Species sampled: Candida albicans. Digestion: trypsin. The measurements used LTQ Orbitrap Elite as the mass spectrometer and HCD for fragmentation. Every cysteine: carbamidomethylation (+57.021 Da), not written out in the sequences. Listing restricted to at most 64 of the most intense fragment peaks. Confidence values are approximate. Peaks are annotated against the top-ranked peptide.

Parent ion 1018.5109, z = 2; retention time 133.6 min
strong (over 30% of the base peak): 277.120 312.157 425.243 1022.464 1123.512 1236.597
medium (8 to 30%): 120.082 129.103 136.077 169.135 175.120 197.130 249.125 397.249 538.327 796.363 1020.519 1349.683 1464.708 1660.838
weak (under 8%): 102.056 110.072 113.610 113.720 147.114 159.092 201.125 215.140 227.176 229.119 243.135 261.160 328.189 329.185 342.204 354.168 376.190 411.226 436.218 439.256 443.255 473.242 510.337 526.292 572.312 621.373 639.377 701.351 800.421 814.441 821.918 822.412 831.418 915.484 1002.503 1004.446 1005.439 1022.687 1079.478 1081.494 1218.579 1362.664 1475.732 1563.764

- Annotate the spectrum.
  175.120 is y1 +R, 436.218 is y4 +SSS, 796.363 is y7 +SCI, 1022.464 is y9 +PE, 1123.512 is y10 +T, 1236.597 is y11 +L, 1349.683 is y12 +L, 1464.708 is y13 +D, 1660.838 is y15 +PV, 277.120 is b2 +FE, 376.190 is b3 +V, 473.242 is b4 +P, 572.312 is b5 +V, 800.421 is b7 +DL, 1004.446 is y9-H2O, 1005.439 is y9-NH3, 1218.579 is y11-H2O, 821.918 is y15-H2O++, 822.412 is y15-NH3++, 249.125 is a2, 169.135 is internal VP-CO, 197.130 is internal VP, 201.125 is internal IS, 215.140 is internal LT, 227.176 is internal LL, 229.119 is internal EV, 312.157 is internal PVD, 328.189 is internal VDL, 342.204 is internal DLL, 411.226 is internal VPVD, 425.243 is internal EVPV, 443.255 is internal DLLT, 538.327 is internal PVDLL, 639.377 is internal PVDLLT, 102.056 is imm. E, 120.082 is imm. F

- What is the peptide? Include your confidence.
  1) FEVPVDLLTPESCISSSR | 99%

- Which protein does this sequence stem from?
  Mitochondrial intermembrane space cysteine motif-containing protein MIX23 (CAALFM_C600360CA, A0A1D8PPE1), residues 9 to 26.

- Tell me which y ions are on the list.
  y1, y4, y7, y9, y10, y11, y12, y13 and y15.